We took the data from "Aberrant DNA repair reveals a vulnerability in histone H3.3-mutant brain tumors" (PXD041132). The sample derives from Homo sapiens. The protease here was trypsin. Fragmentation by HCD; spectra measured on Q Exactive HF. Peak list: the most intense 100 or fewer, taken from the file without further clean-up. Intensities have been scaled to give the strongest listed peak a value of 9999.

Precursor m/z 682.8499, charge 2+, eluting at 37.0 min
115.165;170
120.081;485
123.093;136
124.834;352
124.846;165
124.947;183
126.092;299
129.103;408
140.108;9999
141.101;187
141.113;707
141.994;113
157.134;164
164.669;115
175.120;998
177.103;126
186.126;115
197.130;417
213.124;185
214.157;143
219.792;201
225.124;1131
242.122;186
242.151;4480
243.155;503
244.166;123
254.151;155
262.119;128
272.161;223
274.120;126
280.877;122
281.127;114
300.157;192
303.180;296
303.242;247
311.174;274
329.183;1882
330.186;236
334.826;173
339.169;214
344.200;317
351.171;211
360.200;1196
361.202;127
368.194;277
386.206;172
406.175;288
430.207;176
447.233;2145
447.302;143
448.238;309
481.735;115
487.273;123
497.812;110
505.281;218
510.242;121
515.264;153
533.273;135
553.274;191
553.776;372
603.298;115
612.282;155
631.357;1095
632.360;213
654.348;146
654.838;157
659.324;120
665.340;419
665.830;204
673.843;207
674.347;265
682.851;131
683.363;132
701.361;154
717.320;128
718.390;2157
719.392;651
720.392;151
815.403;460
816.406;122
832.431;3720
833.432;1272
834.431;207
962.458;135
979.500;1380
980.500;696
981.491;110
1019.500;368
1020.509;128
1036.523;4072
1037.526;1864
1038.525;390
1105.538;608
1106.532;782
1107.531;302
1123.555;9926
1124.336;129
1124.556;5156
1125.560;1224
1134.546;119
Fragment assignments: y1+ = 175.120, y2+ = 303.180, y3+ = 360.200, y4+ = 447.233, y5+ = 631.357, y6+ = 718.390, y7+ = 832.431, y8+ = 979.500, y9+ = 1036.523, y10+ = 1123.555, y11++ = 654.348, b2+ = 242.151, b3+ = 329.183, b4+ = 386.206, b5+ = 533.273, y4-NH3+ = 430.207, y6-NH3+ = 701.361, y7-NH3+ = 815.403, y8-NH3++ = 481.735, y9-NH3+ = 1019.500, y10-H2O+ = 1105.538, y10-NH3+ = 1106.532, y10-H2O++ = 553.274, b2-NH3+ = 225.124, b3-H2O+ = 311.174, b4-H2O+ = 368.194, b5-H2O+ = 515.264, b7-NH3+ = 717.320, a2+ = 214.157, a5+ = 505.281, parent-H2O++ = 673.843, parent-NH3++ = 674.347, parent++ = 682.851, K(+56.03)S-CO internal = 244.166, K(+56.03)S-H2O internal = 254.151, FN internal = 262.119, K(+56.03)S internal = 272.161, SGFN internal = 406.175, F immonium = 120.081, b2+ M+1 = 243.155, b3+ M+1 = 330.186, y3+ M+1 = 361.202, y4+ M+1 = 448.238, y5+ M+1 = 632.360, y6+ M+1 = 719.392, y6+ M+2 = 720.392, y7-NH3+ M+1 = 816.406, y7+ M+1 = 833.432, y7+ M+2 = 834.431, y8+ M+1 = 980.500, y9-NH3+ M+1 = 1020.509, y9+ M+1 = 1037.526, y9+ M+2 = 1038.525, y10-NH3+ M+1 = 1107.531, y10+ M+1 = 1124.556, y10+ M+2 = 1125.560
Best match: GK(+56.03)SGFNSK(+56.03)SGQR, probability 0.90
Mods: propionylation on K2 and propionylation on K8
Formula: C57H93N19O20
Calculated monoisotopic mass: 1363.6844 Da
Intensity explained: 75%
Backbone bonds with an ion: 11 of 11
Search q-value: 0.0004
From protein: Heterogeneous nuclear ribonucleoproteins C1/C2 (HNRNPC, P07910)
Location: 169-180
Taxon: Homo sapiens